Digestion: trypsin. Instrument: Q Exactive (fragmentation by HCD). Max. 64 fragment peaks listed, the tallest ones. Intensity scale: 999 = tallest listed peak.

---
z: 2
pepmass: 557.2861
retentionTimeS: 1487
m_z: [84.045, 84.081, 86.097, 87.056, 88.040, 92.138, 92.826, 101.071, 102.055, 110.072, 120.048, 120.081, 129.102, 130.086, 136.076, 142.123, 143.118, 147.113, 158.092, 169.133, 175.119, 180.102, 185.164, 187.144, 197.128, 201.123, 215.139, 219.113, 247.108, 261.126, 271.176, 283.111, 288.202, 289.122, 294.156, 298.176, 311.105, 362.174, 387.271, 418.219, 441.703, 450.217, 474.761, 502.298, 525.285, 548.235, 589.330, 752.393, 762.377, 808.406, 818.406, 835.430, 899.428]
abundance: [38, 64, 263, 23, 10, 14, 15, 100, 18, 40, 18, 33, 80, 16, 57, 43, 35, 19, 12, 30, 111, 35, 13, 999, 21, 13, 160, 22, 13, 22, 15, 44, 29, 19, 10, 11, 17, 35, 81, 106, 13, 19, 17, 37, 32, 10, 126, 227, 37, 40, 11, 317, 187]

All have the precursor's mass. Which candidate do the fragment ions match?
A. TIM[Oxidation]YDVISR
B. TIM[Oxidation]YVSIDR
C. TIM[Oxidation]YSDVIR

C, sequence TIM[Oxidation]YSDVIR.

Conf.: very strong, 99%
Peak assignments:
  187.144 a2
  835.430 y7-CH4SO
  86.097 Imm-L/I
  752.393 y6
  899.428 y7
  215.139 b2
  589.330 y5
  175.119 y1
  418.219 y7-CH4SO²⁺
  387.271 y3
  136.076 Imm-Y
  283.111 internal M[Oxidation]Y-CO
  502.298 y4
  362.174 b3
  525.285 parent-CH4SO²⁺
  288.202 y2
  261.126 internal IM[Oxidation]
  197.128 b2-H2O
  450.217 y7²⁺
  311.105 internal M[Oxidation]Y
  271.176 y2-NH3
  441.703 y7-NH3²⁺
  158.092 y1-NH3
  298.176 b3-CH4SO
  88.040 Imm-D